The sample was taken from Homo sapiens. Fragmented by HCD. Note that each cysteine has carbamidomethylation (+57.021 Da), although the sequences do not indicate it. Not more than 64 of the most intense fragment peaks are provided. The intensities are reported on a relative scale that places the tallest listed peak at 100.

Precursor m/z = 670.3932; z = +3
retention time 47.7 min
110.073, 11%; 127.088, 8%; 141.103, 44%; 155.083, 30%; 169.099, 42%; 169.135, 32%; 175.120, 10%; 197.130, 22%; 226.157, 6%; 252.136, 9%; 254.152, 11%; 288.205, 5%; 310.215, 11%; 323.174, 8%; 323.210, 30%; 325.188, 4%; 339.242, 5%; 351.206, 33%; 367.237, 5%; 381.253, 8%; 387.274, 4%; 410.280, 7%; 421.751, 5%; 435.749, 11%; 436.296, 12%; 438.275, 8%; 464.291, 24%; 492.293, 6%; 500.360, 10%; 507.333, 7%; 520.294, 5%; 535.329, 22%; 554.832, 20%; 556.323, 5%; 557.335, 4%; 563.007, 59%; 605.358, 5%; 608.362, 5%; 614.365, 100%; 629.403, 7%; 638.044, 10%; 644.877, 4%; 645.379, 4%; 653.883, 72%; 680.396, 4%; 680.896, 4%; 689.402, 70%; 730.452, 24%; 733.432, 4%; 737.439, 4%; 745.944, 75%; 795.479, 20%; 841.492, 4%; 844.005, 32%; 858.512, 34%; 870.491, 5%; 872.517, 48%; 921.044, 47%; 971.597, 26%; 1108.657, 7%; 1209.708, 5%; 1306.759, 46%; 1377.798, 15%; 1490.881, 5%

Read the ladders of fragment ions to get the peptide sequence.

Precursor m/z 670.3932, charge 3+, neutral mass 2008.158 Da.

y series | from C-terminus | start H2O + H+ (19.018):
y1 175.120: +156.102 = R
y2 288.205: +113.085 = L/I
y3 387.274: +99.069 = V
y4 500.360: +113.086 = L/I
y5 629.403: +129.043 = E
y6 730.452: +101.049 = T
y7 858.512: +128.060 = Q
y8 971.597: +113.085 = L/I
y9 1108.657: +137.060 = H
y10 1209.708: +101.051 = T
y11 1306.759: +97.051 = P
y12 1377.798: +71.039 = A
y13 1490.881: +113.083 = L/I
Gap from the last y ion to MH+: 518.28 = a gap of unknown composition

The b series goes from the N-terminus, and its starting value is a proton (1.007):
b2 169.099: +168.092 = maybe A + P; order not shown
b4 323.174: +154.075 = maybe G + P; order not shown

Across the two ladders, b 323.174 to the complement of y 1490.881: 196.12 = maybe P + V; order not shown

Combined: [gap 168.092][gap 154.075][gap 196.12]LAPTHLQTELVLR. These steps give only the mass of each gap. Mass does not tell L from I, so L stands for either.

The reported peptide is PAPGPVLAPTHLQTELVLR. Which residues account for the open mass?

PA weighs 168.090, for the gap of 168.092.
PG weighs 154.074, for the gap of 154.075.
PV weighs 196.121, for the gap of 196.12.
Total: 2008.147 Da calculated, 2008.158 Da from the precursor.

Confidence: very strong, 99%
Interpreted peaks:
* 110.073 = imm. H
* 127.088 = internal-PG-CO
* 141.103 = a2
* 155.083 = internal-PG
* 169.099 = b2
* 169.135 = internal-PV-CO
* 175.120 = y1
* 197.130 = internal-PV
* 252.136 = internal-PGP
* 254.152 = internal-GPV
* 288.205 = y2
* 310.215 = internal-PVL
* 323.174 = b4
* 351.206 = internal-PGPV
* 367.237 = internal-GPVL
* 381.253 = internal-PVLA
* 387.274 = y3
* 464.291 = internal-PGPVL
* 500.360 = y4
* 535.329 = internal-PGPVLA
* 554.832 = y9++
* 605.358 = y10++
* 614.365 = b7-H2O
* 629.403 = y5
* 638.044 = y18+++
* 644.877 = y11-H2O++
* 645.379 = y11-H2O++ M+1
* 653.883 = y11++
* 680.396 = y12-H2O++
* 680.896 = y12-H2O++ M+1
* 689.402 = y12++
* 730.452 = y6
* 745.944 = y13++
* 795.479 = y14++
* 841.492 = y7-NH3
* 844.005 = y15++
* 858.512 = y7
* 872.517 = y16++
* 921.044 = y17++
* 971.597 = y8
* 1108.657 = y9
* 1209.708 = y10
* 1306.759 = y11
* 1377.798 = y12
* 1490.881 = y13